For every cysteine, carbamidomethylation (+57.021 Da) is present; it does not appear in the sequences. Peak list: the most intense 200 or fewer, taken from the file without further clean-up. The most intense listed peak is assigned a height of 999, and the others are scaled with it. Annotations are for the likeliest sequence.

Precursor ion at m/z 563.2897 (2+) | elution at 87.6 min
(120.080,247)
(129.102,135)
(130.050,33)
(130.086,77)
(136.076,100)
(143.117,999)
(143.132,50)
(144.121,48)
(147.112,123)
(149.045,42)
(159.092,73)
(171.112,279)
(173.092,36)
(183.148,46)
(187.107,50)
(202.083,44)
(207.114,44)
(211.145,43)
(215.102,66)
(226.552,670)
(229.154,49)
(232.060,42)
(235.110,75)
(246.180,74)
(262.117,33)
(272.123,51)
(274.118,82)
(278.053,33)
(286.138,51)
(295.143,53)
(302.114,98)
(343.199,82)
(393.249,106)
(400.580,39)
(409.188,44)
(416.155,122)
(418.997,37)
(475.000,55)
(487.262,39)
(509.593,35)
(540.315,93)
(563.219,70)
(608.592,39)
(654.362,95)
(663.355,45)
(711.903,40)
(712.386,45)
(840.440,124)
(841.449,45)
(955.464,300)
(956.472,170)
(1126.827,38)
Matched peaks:
- 147.112: y1
- 246.180: y2
- 393.249: y3
- 540.315: y4
- 654.362: y5
- 840.440: y6
- 955.464: y7
- 171.112: b2
- 286.138: b3
- 129.102: y1-H2O
- 130.086: y1-NH3
- 229.154: y2-NH3
- 143.117: a2
- 187.107: internal VD-CO
- 215.102: internal VD
- 262.117: internal NF
- 274.118: internal DW-CO
- 295.143: internal FF
- 302.114: internal DW
- 409.188: internal NFF
- 416.155: internal DWN
- 563.219: internal DWNF
- 120.080: immonium F
- 159.092: immonium W
- 144.121: a2 iso1
- 841.449: y6 iso1
- 956.472: y7 iso1
Sequence: AVDWNFFVK [confident]
PTMs: none | Precursor mass error: -0.6 ppm | Matched intensity: 67% | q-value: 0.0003 | Organism: Fervidobacterium changbaicum | Residues the ladder does not order: A1-V2

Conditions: The sample is from Fervidobacterium changbaicum. Recorded for this sample: strain: CBS-1; genome: CP026721. Digestion was done with trypsin. For these measurements the instrument was Orbitrap Exploris 480.